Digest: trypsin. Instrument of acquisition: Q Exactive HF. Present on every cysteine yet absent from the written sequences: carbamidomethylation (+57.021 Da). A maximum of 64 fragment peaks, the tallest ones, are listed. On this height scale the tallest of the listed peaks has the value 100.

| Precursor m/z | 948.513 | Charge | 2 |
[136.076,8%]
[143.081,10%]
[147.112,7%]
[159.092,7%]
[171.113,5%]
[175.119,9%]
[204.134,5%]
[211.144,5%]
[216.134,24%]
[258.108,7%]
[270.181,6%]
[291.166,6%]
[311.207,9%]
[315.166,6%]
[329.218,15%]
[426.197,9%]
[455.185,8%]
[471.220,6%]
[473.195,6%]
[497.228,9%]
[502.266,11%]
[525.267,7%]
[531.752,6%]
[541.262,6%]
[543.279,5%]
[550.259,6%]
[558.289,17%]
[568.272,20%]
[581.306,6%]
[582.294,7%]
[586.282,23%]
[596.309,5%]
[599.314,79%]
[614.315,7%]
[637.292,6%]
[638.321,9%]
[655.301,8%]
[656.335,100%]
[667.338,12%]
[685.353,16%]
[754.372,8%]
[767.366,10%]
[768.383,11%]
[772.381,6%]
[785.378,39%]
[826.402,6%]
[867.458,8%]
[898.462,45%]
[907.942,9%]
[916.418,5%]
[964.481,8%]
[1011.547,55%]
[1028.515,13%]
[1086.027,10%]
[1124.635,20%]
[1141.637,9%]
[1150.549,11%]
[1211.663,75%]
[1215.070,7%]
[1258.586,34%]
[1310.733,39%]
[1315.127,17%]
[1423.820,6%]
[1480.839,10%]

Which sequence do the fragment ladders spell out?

The neutral mass of the precursor (m/z 948.513, 2+) is 1895.011 Da.

Starting from water plus a proton (19.018), the y series reads from the C-terminus:
y1 147.112: +128.094 = K
y2 204.134: +57.022 = G
y3 291.166: +87.032 = S
y5 502.266: +211.100 = possibly N + P
y6 599.314: +97.048 = P
y7 656.335: +57.021 = G
y8 785.378: +129.043 = E
y9 898.462: +113.084 = L/I
y10 1011.547: +113.085 = L/I
y11 1124.635: +113.088 = L/I
y12 1211.663: +87.028 = S
y13 1310.733: +99.070 = V
y14 1423.820: +113.087 = L/I
y15 1480.839: +57.019 = G
Gap between the last y ion and the whole peptide (MH+): 415.18 = a gap of unknown composition

Start at 1.007 (a proton) and follow the b series from the N-terminus:
b2 143.081: +142.074 = tentatively A + A
b ion 473.195: +330.114 = a gap of unknown composition
b ion 586.282: +113.087 = L/I
b ion 685.353: +99.071 = V
b ion 772.381: +87.028 = S

From b 143.081, y 1480.839 and the neutral mass: 273.11 = possibly C(+57.02) + L/I, or S + W

That gives (142.074 Da)(273.11 Da)GLVSLLLEGP(211.100 Da)SGK; these steps do not settle the rest. Each L may be isoleucine.

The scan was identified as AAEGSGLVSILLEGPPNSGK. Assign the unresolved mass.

142.074 = AA (calculated 142.074)
273.11 = EGS (calculated 273.096)
211.100 = PN (calculated 211.096)
Calculated mass 1895.000 Da; observed 1895.011 Da.

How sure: 90%
Interpreted peaks: 143.08 = b2+, 147.11 = y1+, 171.11 = int GL, 204.13 = y2+, 258.11 = int AEG, 270.18 = int GLV, 291.17 = y3+, 315.17 = int GSGL, 455.19 = b6-H2O+, 473.20 = b6+, 502.27 = y5+, 558.29 = a7+, 568.27 = b7-H2O+, 581.31 = y6-H2O+, 582.29 = y6-NH3+, 586.28 = b7+, 599.31 = y6+, 638.32 = y7-H2O+, 656.34 = y7+, 667.34 = b8-H2O+, 685.35 = b8+, 754.37 = b9-H2O+, 767.37 = y8-H2O+, 772.38 = b9+, 785.38 = y8+, 867.46 = b10-H2O+, 898.46 = y9+, 1011.55 = y10+, 1124.64 = y11+, 1211.66 = y12+, 1310.73 = y13+, 1423.82 = y14+, 1480.84 = y15+